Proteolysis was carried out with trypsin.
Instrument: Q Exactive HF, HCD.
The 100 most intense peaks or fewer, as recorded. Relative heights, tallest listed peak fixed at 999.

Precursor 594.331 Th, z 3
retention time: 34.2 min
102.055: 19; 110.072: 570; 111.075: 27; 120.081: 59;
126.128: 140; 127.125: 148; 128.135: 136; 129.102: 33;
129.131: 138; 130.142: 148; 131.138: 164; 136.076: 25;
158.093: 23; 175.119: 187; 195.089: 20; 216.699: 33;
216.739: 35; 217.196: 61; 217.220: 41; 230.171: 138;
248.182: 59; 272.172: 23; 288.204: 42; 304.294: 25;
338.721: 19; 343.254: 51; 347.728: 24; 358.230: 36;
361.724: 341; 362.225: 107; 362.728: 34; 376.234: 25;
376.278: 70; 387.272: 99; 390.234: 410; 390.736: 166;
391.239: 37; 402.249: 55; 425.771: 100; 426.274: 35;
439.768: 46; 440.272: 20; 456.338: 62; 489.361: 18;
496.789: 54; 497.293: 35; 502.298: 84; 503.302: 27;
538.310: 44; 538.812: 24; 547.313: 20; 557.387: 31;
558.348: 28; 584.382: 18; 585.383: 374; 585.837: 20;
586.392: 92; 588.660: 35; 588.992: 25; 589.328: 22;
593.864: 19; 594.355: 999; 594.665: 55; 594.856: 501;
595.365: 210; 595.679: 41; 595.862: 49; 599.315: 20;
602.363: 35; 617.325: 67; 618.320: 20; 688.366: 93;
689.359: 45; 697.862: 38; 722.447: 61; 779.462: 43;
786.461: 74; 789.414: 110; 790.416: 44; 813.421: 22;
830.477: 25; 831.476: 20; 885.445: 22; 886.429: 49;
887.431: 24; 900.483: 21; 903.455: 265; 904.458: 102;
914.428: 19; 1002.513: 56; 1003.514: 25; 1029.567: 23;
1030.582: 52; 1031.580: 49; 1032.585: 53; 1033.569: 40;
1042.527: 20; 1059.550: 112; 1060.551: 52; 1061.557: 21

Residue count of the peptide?
14 amino acid residues.

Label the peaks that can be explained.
[(175.119, "y1"), (387.272, "y3"), (502.298, "y4"), (617.325, "y5"), (688.366, "y6"), (789.414, "y7"), (903.455, "y8"), (1002.513, "y9"), (1059.550, "y10"), (343.254, "b1"), (456.338, "b2"), (585.383, "b3"), (722.447, "b4"), (361.724, "b4++"), (779.462, "b5"), (390.234, "b5++"), (439.768, "b6++"), (496.789, "b7++"), (547.313, "b8++"), (697.862, "b11++"), (158.093, "y1-NH3"), (599.315, "y5-H2O"), (885.445, "y8-H2O"), (886.429, "y8-NH3"), (1042.527, "y10-NH3"), (538.310, "b8-H2O++"), (557.387, "a3"), (588.660, "precursor-NH3+++"), (195.089, "int HG"), (102.055, "imm E"), (110.072, "imm H"), (230.171, "whole tag"), (126.128, "tag reporter"), (127.125, "tag reporter"), (128.135, "tag reporter"), (129.131, "tag reporter"), (130.142, "tag reporter"), (131.138, "tag reporter"), (111.075, "imm H isotope"), (362.225, "b4++ isotope"), (362.728, "b4++ 2nd isotope"), (390.736, "b5++ isotope"), (391.239, "b5++ 2nd isotope"), (440.272, "b6++ isotope"), (497.293, "b7++ isotope"), (503.302, "y4 isotope"), (538.812, "b8-H2O++ isotope"), (586.392, "b3 isotope"), (588.992, "precursor-NH3+++ isotope"), (589.328, "precursor-NH3+++ 2nd isotope"), (790.416, "y7 isotope"), (887.431, "y8-NH3 isotope"), (904.458, "y8 isotope"), (1003.514, "y9 isotope"), (1060.551, "y10 isotope"), (1061.557, "y10 2nd isotope")]

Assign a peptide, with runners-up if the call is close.
[+229.1629]-LIEHGVNTADDLVR
Confidence: 0.99
Alternatives: none